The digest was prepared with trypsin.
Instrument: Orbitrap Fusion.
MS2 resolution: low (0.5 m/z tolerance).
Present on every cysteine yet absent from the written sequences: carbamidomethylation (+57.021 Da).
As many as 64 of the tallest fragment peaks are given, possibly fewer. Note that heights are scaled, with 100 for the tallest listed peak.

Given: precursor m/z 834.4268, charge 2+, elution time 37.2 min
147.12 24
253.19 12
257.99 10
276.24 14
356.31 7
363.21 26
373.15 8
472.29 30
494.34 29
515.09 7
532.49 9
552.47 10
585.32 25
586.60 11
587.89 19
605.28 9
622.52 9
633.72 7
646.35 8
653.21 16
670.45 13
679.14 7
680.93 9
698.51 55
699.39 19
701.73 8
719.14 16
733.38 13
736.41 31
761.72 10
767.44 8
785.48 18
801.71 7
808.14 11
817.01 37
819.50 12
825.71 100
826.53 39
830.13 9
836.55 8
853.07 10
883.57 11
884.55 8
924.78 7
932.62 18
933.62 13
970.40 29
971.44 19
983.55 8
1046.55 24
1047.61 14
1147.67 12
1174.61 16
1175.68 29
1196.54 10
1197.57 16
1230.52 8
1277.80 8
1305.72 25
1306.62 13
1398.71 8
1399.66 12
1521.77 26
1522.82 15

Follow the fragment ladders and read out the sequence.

Precursor neutral mass is 1666.839 Da (m/z 834.4268, charge state 2+).

y series read C-terminus first; origin at water plus a proton (19.018):
y1 147.12: +128.10 = K/Q
y2 276.24: +129.12 = E
y3 363.21: +86.97 = S
y4 494.34: +131.13 = M
y6 736.41: +242.07 = possibly E + L/I, or K/Q + N (order not shown)
y7 883.57: +147.16 = F
y8 970.40: +86.83 = S
y10 1196.54: +226.14 = possibly E + P, or L/I + L/I (order not shown)
y12 1398.71: +202.17 = possibly A + M, or D + S, or T + T (order not shown)
What remains between the final y ion and the whole peptide (MH+)? 269.14 = possibly L/I + R (order not shown)

b series, N-terminal residue first, counted from a proton (1.007):
b(n) 472.29: +471.28 = a gap of unknown composition
b(n) 585.32: +113.03 = L/I
b(n) 698.51: +113.19 = L/I
b(n) 785.48: +86.97 = S
b(n) 932.62: +147.14 = F
b(n) 1046.55: +113.93 = N
b(n) 1174.61: +128.06 = K/Q
b(n) 1305.72: +131.11 = M
b(n) 1521.77: +216.05 = possibly D + T, or E + S (order not shown)
Step from the last b ion to MH+ less water: 128.07 = K/Q

Result: [269.14][202.17]LLSFN(K/Q)MSE(K/Q), incomplete where a mass is shown. Leu and Ile weigh the same, so both are written L.

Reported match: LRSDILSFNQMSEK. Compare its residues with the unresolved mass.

LR accounts for the 269.14 gap (calc. 269.185).
SD accounts for the 202.17 gap (calc. 202.059).
Its calculated mass is 1666.835 Da, and the precursor gives 1666.839.

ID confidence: near certain, 99%
Fragment matches:
- 147.12: y1
- 253.19: b2-NH3
- 276.24: y2
- 363.21: y3
- 472.29: b4
- 494.34: y4
- 585.32: b5
- 587.89: b10^2
- 605.28: y5-NH3
- 670.45: a6
- 698.51: b6
- 699.39: b6 isotope
- 736.41: y6
- 767.44: b7-H2O
- 785.48: b7
- 825.71: p-H2O^2
- 883.57: y7
- 932.62: b8
- 933.62: b8 isotope
- 970.40: y8
- 971.44: y8 isotope
- 1046.55: b9
- 1047.61: b9 isotope
- 1174.61: b10
- 1196.54: y10
- 1305.72: b11
- 1306.62: b11 isotope
- 1398.71: y12
- 1521.77: b13
- 1522.82: b13 isotope